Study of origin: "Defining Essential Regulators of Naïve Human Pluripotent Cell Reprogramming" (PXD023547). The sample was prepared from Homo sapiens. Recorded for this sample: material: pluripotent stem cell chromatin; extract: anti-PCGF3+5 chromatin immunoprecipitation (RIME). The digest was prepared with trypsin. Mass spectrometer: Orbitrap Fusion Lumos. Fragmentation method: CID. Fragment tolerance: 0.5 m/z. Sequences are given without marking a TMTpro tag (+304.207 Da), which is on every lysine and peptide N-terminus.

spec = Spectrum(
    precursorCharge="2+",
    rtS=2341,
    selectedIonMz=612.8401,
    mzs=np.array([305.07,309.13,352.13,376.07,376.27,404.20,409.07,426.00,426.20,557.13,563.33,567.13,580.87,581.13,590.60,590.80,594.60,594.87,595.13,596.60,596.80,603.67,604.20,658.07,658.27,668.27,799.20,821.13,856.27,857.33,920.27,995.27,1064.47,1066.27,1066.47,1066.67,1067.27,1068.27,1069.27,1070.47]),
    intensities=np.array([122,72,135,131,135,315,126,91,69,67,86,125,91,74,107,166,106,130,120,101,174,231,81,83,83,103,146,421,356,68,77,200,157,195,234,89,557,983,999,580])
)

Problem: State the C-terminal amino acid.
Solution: Arginine, written R.

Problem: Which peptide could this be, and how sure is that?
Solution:
- VYTMGPPR, confident

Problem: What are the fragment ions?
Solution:
426.00  y4
557.13  y5
658.07  y6
821.13  y7
404.20  b1
567.13  b2
668.27  b3
799.20  b4
856.27  b5
409.07  y4-NH3
376.27  a1
603.67  parent-H2O^2
857.33  b5 M+1